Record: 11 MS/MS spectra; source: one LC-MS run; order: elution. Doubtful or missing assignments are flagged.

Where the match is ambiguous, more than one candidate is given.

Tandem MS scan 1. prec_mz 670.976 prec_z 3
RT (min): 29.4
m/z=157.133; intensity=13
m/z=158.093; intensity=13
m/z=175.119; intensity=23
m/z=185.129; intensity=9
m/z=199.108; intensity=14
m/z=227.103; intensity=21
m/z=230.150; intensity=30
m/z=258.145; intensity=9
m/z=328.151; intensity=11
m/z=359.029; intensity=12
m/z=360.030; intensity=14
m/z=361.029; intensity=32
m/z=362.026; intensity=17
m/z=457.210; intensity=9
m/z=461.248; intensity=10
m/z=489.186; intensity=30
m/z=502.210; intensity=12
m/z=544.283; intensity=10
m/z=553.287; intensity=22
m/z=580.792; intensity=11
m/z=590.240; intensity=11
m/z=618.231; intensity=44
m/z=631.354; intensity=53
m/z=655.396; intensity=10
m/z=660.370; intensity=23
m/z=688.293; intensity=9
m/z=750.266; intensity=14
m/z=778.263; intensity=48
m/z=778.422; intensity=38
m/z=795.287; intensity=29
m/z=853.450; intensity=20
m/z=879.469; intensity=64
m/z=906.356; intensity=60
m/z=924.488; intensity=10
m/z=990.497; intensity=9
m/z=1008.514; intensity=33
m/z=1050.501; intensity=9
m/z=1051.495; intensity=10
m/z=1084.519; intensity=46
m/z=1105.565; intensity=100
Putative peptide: (+57.02)-RC(+57.02)DEC(+57.02)KPETFGLQSAR
Assignment confidence: 75%
Lower-ranked matches: -
Assigned peaks: 158.093 -> y1-NH3; 175.119 -> y1; 199.108 -> internal-PE-CO; 227.103 -> internal-PE; 328.151 -> internal-PET; 461.248 -> y4; 489.186 -> b3; 502.210 -> b7++; 544.283 -> y10-H2O++; 553.287 -> y10++; 590.240 -> a4; 618.231 -> b4; 631.354 -> y6; 750.266 -> a5; 778.263 -> b5; 778.422 -> y7; 879.469 -> y8; 906.356 -> b6; 990.497 -> y9-H2O; 1008.514 -> y9; 1105.565 -> y10

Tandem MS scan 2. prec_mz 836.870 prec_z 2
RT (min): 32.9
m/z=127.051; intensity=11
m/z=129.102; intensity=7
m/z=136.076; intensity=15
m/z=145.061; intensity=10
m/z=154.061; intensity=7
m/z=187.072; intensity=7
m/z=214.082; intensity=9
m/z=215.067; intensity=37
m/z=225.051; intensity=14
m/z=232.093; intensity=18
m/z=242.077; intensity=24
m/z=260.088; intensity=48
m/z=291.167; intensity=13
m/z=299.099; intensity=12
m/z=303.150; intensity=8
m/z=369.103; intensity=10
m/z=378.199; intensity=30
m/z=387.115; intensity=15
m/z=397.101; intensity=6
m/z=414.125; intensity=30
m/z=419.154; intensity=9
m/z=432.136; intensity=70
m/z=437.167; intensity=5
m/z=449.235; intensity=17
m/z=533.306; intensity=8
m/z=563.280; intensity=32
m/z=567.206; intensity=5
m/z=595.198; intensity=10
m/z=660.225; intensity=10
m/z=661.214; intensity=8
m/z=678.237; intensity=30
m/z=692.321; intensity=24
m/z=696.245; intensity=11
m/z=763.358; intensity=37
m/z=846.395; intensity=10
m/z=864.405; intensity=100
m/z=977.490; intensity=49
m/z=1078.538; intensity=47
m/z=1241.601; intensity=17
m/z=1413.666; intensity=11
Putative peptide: (+57.02)-DSGDYTITAENASGSK
Assignment confidence: 65%
Lower-ranked matches: -
Assigned peaks: 129.102 -> y1-H2O; 136.076 -> imm Y; 145.061 -> a1; 232.093 -> a2; 242.077 -> b2-H2O; 260.088 -> b2; 291.167 -> y3; 299.099 -> b3-H2O; 378.199 -> y4; 414.125 -> b4-H2O; 432.136 -> b4; 437.167 -> internal-GDYT; 449.235 -> y5; 563.280 -> y6; 567.206 -> a5; 595.198 -> b5; 678.237 -> b6-H2O; 692.321 -> y7; 696.245 -> b6; 763.358 -> y8; 846.395 -> y9-H2O; 864.405 -> y9; 977.490 -> y10; 1078.538 -> y11; 1241.601 -> y12

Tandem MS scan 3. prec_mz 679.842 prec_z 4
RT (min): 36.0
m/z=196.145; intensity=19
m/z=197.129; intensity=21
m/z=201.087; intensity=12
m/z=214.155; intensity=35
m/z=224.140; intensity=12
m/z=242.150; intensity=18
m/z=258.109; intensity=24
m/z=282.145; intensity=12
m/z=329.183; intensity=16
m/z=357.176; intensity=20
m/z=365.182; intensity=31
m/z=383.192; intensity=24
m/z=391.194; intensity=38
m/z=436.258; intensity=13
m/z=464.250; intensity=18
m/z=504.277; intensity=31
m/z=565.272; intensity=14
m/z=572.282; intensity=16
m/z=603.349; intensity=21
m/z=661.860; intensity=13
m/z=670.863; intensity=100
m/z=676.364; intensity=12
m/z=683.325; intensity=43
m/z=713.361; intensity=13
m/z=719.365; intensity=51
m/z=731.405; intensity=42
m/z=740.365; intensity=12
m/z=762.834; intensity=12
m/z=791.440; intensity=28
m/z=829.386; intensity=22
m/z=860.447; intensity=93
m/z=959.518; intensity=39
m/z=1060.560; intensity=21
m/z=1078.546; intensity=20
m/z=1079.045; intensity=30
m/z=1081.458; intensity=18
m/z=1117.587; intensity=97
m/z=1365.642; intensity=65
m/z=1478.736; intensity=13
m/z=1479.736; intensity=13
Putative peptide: (+57.02)-VAEGVPTTQHLLPGLMEGQEYSFR
Assignment confidence: 15%
Lower-ranked matches: VAEGVPTTQH(+57.02)LLPGLMEGQEYSFR, 10%
Same sequence; the site is what is uncertain.
Assigned peaks for the leading candidate: 329.183 -> a3; 357.176 -> b3; 572.282 -> y4; 683.325 -> y5-H2O; 829.386 -> y6

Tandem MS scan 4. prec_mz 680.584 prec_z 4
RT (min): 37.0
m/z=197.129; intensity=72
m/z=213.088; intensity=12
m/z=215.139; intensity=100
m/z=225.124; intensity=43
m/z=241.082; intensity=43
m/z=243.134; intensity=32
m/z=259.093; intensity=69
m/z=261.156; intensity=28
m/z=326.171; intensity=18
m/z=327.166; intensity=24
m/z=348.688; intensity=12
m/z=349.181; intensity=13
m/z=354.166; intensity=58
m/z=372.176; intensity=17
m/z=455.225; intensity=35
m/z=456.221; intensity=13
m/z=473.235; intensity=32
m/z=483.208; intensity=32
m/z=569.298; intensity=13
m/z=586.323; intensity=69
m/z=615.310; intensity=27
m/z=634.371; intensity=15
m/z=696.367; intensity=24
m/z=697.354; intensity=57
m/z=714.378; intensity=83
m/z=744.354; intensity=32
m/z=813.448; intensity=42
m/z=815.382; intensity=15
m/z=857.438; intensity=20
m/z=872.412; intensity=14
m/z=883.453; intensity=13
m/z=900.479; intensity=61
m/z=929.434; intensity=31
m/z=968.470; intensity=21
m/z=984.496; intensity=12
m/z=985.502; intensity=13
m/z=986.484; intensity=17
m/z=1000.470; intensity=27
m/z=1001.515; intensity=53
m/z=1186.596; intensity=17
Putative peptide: ELEEISERLEEAGGATSVQIEM(+57.02)NK
Assignment confidence: 15%
Lower-ranked matches: ELEEISERLEEAGGATSVQIE(+57.02)MNK, 5%; ELEEISERLEE(+57.02)AGGATSVQIEMNK, 5%; ELEEISERLE(+57.02)EAGGATSVQIEMNK, 5%
Same sequence; the site is what is uncertain.
Assigned peaks for the leading candidate: 215.139 -> a2; 225.124 -> b2-H2O; 243.134 -> b2; 261.156 -> y2; 354.166 -> b3-H2O; 372.176 -> b3; 483.208 -> b4-H2O; 900.479 -> y7-H2O; 968.470 -> b8-H2O; 986.484 -> b8

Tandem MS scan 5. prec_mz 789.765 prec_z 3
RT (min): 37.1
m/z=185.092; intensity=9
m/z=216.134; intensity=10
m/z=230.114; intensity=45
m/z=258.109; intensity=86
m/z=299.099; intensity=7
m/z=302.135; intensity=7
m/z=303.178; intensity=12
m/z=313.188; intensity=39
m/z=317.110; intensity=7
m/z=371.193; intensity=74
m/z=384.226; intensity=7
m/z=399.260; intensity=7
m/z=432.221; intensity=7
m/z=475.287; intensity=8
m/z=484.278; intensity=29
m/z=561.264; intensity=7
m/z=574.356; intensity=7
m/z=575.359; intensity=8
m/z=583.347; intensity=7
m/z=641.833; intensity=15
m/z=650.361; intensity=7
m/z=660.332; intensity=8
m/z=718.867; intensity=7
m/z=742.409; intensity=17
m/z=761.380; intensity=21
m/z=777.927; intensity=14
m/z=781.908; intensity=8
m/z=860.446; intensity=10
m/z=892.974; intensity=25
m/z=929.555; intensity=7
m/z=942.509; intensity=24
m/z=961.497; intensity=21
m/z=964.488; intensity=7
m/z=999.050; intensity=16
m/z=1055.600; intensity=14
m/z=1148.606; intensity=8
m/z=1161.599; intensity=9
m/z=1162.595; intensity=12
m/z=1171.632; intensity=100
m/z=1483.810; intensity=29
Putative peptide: (+57.02)-AELLVTEAPSKPITVTVEEQR
Assignment confidence: 75%
Lower-ranked matches: -
Assigned peaks: 185.092 -> internal-PS; 216.134 -> internal-SK; 230.114 -> a2; 258.109 -> b2; 302.135 -> internal-TEA; 303.178 -> y2; 313.188 -> internal-PSK; 371.193 -> b3; 384.226 -> internal-APSK; 432.221 -> y3; 484.278 -> b4; 561.264 -> y4; 583.347 -> b5; 650.361 -> y11++; 660.332 -> y5; 742.409 -> y13++; 761.380 -> y6; 777.927 -> y14++; 860.446 -> y7; 892.974 -> y16++; 942.509 -> y17++; 961.497 -> y8; 999.050 -> y18++; 1055.600 -> y19++; 1171.632 -> y10; 1483.810 -> y13

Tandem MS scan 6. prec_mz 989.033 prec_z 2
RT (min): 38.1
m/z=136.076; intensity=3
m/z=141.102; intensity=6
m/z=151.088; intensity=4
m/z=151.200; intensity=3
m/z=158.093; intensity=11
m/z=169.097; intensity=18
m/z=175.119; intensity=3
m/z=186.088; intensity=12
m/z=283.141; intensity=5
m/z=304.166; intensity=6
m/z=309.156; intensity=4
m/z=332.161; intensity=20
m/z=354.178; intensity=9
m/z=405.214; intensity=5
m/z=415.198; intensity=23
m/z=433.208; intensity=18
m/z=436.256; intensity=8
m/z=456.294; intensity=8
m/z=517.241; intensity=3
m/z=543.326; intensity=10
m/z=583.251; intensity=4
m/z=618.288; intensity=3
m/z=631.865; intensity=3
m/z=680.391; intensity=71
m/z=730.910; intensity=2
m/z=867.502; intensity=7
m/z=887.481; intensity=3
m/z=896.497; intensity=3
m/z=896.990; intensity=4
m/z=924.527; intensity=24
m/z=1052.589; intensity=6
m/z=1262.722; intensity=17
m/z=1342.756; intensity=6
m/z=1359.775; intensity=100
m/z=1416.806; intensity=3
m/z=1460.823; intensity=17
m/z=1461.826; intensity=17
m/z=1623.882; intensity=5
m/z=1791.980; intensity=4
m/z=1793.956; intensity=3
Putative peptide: (+57.02)-GAPAYTPPLQGPQVSPLAR
Assignment confidence: 70%
Lower-ranked matches: -
Assigned peaks: 136.076 -> imm Y; 141.102 -> internal-AP-CO; 158.093 -> a2; 169.097 -> internal-AP; 175.119 -> y1; 186.088 -> b2; 283.141 -> b3; 332.161 -> internal-PAY; 354.178 -> b4; 433.208 -> internal-PAYT; 436.256 -> internal-PPLQ; 456.294 -> y4; 517.241 -> b5; 543.326 -> y5; 618.288 -> b6; 631.865 -> y12++; 680.391 -> y13++; 730.910 -> y14++; 867.502 -> y8; 887.481 -> y17-H2O++; 896.497 -> y17++; 896.990 -> y17++ isotope; 924.527 -> y9; 1052.589 -> y10; 1262.722 -> y12; 1342.756 -> y13-NH3; 1359.775 -> y13; 1460.823 -> y14; 1461.826 -> y14 isotope; 1623.882 -> y15; 1791.980 -> y17

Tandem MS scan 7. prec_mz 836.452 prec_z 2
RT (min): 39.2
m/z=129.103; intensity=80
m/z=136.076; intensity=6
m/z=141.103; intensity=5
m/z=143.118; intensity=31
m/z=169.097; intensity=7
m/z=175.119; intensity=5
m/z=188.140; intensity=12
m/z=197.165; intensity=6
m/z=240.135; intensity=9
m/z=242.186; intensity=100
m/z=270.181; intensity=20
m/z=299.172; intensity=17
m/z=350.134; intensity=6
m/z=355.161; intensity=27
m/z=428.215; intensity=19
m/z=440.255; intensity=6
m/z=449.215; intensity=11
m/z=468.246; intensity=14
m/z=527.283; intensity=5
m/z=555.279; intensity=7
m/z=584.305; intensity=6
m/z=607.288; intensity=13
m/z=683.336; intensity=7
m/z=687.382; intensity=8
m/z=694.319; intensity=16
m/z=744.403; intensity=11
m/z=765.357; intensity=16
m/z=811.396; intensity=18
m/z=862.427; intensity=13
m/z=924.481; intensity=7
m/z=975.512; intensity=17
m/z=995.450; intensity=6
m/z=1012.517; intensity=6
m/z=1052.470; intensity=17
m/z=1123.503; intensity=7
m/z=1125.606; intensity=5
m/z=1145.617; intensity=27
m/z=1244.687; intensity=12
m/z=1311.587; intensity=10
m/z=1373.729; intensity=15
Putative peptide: (+57.02)-LQEVGILSTEELQR
Assignment confidence: 70%
Lower-ranked matches: -
Assigned peaks: 143.118 -> a1; 175.119 -> y1; 270.181 -> internal-VGI; 299.172 -> b2; 428.215 -> b3; 527.283 -> b4; 584.305 -> b5; 862.427 -> y7; 975.512 -> y8; 1145.617 -> y10; 1244.687 -> y11; 1373.729 -> y12

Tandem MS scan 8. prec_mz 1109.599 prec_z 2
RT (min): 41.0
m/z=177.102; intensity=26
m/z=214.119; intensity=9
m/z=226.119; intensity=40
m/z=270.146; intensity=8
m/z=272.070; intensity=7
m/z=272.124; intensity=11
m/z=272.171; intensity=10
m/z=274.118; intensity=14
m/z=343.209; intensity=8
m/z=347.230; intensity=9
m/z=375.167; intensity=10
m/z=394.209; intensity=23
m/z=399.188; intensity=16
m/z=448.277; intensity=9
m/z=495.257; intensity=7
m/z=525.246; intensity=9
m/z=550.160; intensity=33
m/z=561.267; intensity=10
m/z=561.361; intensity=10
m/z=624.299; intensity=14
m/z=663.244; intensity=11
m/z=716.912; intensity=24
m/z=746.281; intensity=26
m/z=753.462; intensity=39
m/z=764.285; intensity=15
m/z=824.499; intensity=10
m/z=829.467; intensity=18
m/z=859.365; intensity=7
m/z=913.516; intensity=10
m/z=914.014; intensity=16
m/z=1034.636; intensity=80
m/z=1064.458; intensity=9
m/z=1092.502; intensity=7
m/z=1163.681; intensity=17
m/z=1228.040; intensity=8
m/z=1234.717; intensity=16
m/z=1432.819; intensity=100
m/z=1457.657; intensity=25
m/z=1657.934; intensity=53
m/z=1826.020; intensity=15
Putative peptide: (+57.02)-FSTPAPQPTAEPLAPTVLAPR
Assignment confidence: 65%
Lower-ranked matches: -
Assigned peaks: 177.102 -> a1; 226.119 -> internal-PQ; 270.146 -> internal-TPA; 272.171 -> y2; 274.118 -> b2-H2O; 343.209 -> y3; 375.167 -> b3-H2O; 394.209 -> internal-PAPQ; 399.188 -> internal-PTAE; 495.257 -> internal-PQPTA; 561.267 -> b5; 624.299 -> internal-PQPTAE; 716.912 -> y14++; 753.462 -> y7; 824.499 -> y8; 829.467 -> y16++; 913.516 -> y18++; 914.014 -> y18++ isotope; 1034.636 -> y10; 1163.681 -> y11; 1234.717 -> y12; 1432.819 -> y14; 1657.934 -> y16; 1826.020 -> y18

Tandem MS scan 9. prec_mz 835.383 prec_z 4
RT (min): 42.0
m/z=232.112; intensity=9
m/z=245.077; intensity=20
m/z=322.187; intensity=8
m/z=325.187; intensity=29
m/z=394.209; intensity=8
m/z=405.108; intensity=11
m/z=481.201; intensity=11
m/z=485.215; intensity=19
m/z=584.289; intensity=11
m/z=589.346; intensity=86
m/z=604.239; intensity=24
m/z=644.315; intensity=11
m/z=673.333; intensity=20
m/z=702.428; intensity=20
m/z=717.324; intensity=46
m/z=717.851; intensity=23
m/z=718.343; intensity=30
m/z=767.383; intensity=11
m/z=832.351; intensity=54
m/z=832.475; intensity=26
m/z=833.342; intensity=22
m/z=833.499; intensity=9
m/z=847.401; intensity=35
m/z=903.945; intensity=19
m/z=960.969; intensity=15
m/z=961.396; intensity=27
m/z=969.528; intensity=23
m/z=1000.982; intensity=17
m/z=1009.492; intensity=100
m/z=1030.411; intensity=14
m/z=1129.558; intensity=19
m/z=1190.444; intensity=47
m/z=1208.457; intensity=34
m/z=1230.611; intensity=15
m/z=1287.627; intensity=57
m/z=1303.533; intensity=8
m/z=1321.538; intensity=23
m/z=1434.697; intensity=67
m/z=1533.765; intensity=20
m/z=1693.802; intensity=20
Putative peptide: KAC(+57.02)EDIDEC(+57.02)SLPNIC(+57.02)VFGTC(+57.02)H(+15.99)NLPGLFR
Assignment confidence: 50%
Lower-ranked matches: KAC(+57.02)EDIDEC(+57.02)SLPNIC(+57.02)VFGTC(+57.02)HNLP(+15.99)GLFR, 5%
Same sequence; the site is what is uncertain.
Assigned peaks for the leading candidate: 245.077 -> internal-ED; 322.187 -> y2; 325.187 -> internal-LPN; 405.108 -> internal-C(+57.02)ED; 481.201 -> b8++; 485.215 -> internal-PNIC(+57.02); 584.289 -> internal-PNIC(+57.02)V; 589.346 -> y5; 604.239 -> b5; 644.315 -> y11++; 673.333 -> y17+++; 702.428 -> y6; 717.324 -> b6; 717.851 -> y12++; 767.383 -> y13++; 832.351 -> b7; 847.401 -> y14++; 903.945 -> y15++; 960.969 -> y16++; 961.396 -> b8; 969.528 -> y8; 1000.982 -> y17-NH3++; 1009.492 -> y17++; 1129.558 -> y9; 1190.444 -> b10-H2O; 1208.457 -> b10; 1230.611 -> y10; 1287.627 -> y11; 1303.533 -> b11-H2O; 1321.538 -> b11; 1434.697 -> y12; 1533.765 -> y13; 1693.802 -> y14

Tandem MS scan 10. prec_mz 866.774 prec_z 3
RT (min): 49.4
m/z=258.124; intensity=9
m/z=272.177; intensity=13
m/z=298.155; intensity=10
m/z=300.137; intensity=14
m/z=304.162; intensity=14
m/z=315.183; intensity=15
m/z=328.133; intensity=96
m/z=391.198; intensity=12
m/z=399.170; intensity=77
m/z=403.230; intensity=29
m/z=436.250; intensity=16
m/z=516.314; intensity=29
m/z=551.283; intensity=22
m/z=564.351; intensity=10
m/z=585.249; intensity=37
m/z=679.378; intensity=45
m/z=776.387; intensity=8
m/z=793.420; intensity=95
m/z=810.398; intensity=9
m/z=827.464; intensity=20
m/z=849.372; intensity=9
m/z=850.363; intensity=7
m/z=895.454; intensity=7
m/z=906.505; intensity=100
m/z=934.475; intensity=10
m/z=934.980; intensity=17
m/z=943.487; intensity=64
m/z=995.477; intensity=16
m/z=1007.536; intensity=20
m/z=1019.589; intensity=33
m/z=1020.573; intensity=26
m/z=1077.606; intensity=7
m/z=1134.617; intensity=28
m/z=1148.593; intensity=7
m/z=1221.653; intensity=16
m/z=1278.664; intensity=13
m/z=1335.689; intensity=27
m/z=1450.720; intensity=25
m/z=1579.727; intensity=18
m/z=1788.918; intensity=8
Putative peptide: C(+39.99)ALAWKPPLQDGGSDIINYIVER
Assignment confidence: 70%
Lower-ranked matches: -
Assigned peaks: 258.124 -> internal-AW; 300.137 -> a3; 304.162 -> y2; 315.183 -> internal-WK; 328.133 -> b3; 391.198 -> internal-INY; 399.170 -> b4; 403.230 -> y3; 516.314 -> y4; 551.283 -> internal-PPLQD; 585.249 -> b5; 679.378 -> y5; 776.387 -> y6-NH3; 793.420 -> y6; 810.398 -> b7; 906.505 -> y7; 934.475 -> y17-H2O++; 934.980 -> y17-NH3++; 943.487 -> y17++; 1007.536 -> y18++; 1019.589 -> y8; 1134.617 -> y9; 1148.593 -> b10; 1221.653 -> y10; 1278.664 -> y11; 1335.689 -> y12; 1450.720 -> y13; 1579.727 -> b15; 1788.918 -> y16

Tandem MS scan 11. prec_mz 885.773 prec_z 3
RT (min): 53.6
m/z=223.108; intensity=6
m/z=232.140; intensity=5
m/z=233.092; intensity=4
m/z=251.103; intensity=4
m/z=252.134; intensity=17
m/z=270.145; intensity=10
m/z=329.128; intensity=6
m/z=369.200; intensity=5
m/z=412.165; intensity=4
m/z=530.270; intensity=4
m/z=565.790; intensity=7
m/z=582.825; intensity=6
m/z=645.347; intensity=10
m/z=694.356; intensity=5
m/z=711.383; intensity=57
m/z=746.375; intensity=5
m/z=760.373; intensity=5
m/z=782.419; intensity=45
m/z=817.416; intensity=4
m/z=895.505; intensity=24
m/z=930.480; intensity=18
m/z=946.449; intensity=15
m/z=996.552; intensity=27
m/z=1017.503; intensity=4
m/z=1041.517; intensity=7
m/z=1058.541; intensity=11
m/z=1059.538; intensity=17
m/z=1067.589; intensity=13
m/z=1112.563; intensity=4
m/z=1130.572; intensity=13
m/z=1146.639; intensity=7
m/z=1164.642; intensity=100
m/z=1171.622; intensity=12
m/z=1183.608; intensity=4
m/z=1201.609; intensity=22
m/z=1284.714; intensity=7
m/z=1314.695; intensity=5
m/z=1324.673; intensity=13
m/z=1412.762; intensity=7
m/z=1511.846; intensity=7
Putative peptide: YSEDDVATYVVQLLQGLDYLHGR selected as M+1
Assignment confidence: 65%
Lower-ranked matches: -
Assigned peaks: 223.108 -> a2; 232.140 -> y2; 233.092 -> b2-H2O; 251.103 -> b2; 369.200 -> y3; 645.347 -> y5; 760.373 -> y6; 930.480 -> y8; 1041.517 -> y9-NH3; 1058.541 -> y9; 1059.538 -> y9 isotope; 1171.622 -> y10; 1284.714 -> y11; 1412.762 -> y12; 1511.846 -> y13

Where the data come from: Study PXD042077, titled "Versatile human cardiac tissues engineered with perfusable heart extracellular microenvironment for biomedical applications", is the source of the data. Sample source (organism): Sus scrofa domesticus. Sample conditions: material: decellularized heart extracellular matrix hydrogel. Protease used: trypsin. The instrument was Q Exactive HF, and the fragmentation method was HCD.